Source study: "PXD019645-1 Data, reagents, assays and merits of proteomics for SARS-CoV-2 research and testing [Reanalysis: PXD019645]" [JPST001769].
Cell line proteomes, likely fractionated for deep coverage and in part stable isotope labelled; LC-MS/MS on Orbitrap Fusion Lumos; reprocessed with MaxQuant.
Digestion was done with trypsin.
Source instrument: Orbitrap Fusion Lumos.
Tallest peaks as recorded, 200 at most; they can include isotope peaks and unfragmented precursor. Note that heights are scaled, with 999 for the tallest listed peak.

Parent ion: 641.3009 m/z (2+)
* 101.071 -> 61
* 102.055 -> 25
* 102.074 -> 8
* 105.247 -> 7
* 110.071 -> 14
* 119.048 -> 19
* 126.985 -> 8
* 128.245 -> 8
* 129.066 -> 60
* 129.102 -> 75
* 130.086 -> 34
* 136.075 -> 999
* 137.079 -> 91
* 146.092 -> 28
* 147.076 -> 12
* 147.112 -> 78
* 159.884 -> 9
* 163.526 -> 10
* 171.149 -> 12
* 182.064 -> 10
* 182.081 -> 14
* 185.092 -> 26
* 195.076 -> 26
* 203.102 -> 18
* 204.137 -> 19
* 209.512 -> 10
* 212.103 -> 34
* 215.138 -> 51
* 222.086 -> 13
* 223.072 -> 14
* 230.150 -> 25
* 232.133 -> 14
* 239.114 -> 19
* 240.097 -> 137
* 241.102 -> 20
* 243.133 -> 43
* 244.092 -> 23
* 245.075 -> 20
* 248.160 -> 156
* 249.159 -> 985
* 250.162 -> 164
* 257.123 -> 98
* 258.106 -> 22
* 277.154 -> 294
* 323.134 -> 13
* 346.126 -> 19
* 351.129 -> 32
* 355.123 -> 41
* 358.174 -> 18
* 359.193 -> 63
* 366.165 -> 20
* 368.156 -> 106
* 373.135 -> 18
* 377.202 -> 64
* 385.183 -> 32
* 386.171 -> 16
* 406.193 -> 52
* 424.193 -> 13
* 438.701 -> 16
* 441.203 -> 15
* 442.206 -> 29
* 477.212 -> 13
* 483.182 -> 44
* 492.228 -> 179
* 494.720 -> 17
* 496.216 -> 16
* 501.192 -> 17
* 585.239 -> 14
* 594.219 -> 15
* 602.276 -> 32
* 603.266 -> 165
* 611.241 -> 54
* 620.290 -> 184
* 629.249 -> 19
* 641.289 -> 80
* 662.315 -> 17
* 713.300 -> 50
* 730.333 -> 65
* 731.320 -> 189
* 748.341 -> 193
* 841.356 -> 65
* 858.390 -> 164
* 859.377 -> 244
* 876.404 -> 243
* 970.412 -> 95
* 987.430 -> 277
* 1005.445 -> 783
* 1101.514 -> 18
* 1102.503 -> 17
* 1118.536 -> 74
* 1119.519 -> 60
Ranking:
- YLEQQQDETK	0.99
Modified residues: none; Elemental formula: C54H84N14O22; Error: -0.9 ppm
Labelled peaks: 136.075 imm. Y, 249.159 a(2)+, 1005.445 y(8)+, 277.154 b(2)+, 987.430 y(8)-H2O+, 859.377 y(7)-NH3+, 876.404 y(7)+, 748.341 y(6)+, 731.320 y(6)-NH3+, 620.290 y(5)+, 492.228 y(4)+, 603.266 y(5)-NH3+, 858.390 y(7)-H2O+, 250.162 a(2)+ isotope, 248.160 y(2)+, 240.097 int EQ-H2O, 257.123 int QQ, 137.079 imm. Y isotope, 147.112 y(1)+, 129.102 y(1)-H2O+, 1118.536 y(9)+, 730.333 y(6)-H2O+, 377.202 y(3)+, 359.193 y(3)-H2O+, 101.071 imm. Q, 406.193 b(3)+, 215.138 int LE-CO, 243.133 int LE, 355.123 int QDE-H2O, 130.086 y(1)-NH3+, 602.276 y(5)-H2O+, 385.183 int QQQ, 102.055 imm. E, 230.150 y(2)-H2O+, 244.092 int QD, 258.106 int EQ, 241.102 int EQ-H2O isotope, 366.165 y(6)-NH3++, 245.075 int DE, 346.126 int DET, 373.135 int QDE, 1101.514 y(9)-NH3+, 662.315 b(5)+, 501.192 int QQDE, 438.701 y(7)++, 102.074 imm. Q isotope